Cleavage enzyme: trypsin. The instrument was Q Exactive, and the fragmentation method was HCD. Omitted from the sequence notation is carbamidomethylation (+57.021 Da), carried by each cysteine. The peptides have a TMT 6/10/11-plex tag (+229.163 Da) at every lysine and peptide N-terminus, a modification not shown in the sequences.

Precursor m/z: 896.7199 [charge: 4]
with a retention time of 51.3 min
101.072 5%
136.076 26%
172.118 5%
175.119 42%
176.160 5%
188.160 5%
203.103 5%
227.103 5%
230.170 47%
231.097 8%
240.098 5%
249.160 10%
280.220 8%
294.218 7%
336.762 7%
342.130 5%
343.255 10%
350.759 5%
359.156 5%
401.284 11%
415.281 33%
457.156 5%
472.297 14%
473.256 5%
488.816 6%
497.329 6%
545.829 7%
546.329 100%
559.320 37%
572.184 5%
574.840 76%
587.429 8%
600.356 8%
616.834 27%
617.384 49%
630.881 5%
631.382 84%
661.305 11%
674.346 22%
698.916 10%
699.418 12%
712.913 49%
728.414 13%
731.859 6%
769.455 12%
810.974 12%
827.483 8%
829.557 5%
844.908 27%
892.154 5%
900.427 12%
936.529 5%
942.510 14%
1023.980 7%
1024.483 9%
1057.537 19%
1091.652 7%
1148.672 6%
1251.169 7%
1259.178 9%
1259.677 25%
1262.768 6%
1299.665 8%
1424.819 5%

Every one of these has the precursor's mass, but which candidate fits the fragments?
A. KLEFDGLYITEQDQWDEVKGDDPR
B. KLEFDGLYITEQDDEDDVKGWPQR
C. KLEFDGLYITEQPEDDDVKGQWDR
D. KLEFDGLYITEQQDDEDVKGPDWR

Answer: C
Count of matched b and y ions: 17 for A, 17 for B, 22 for C and 17 for D.

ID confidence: very strong, 99%
Assignments:
m/z 101.072: Imm-Q
m/z 136.076: Imm-Y
m/z 175.119: y1
m/z 203.103: TE-CO internal
m/z 227.103: PE internal
m/z 230.170: intact tag
m/z 231.097: TE internal
m/z 294.218: b1^2
m/z 342.130: PED internal
m/z 350.759: b2^2
m/z 359.156: TEQ internal
m/z 415.281: b3^2
m/z 457.156: PEDD internal
m/z 488.816: b4^2
m/z 546.329: b5^2
m/z 559.320: y7^2
m/z 572.184: PEDDD internal
m/z 574.840: b6^2
m/z 587.429: b1
m/z 616.834: y8^2
m/z 631.382: b7^2
m/z 661.305: y5
m/z 674.346: y9^2
m/z 712.913: b8^2
m/z 731.859: y10^2
m/z 769.455: b9^2
m/z 810.974: b10-H2O^2
m/z 829.557: b3
m/z 844.908: y12^2
m/z 900.427: y13-NH3^2
m/z 1023.980: y15^2
m/z 1024.483: y15^2+i
m/z 1091.652: b5
m/z 1148.672: b6
m/z 1424.819: b8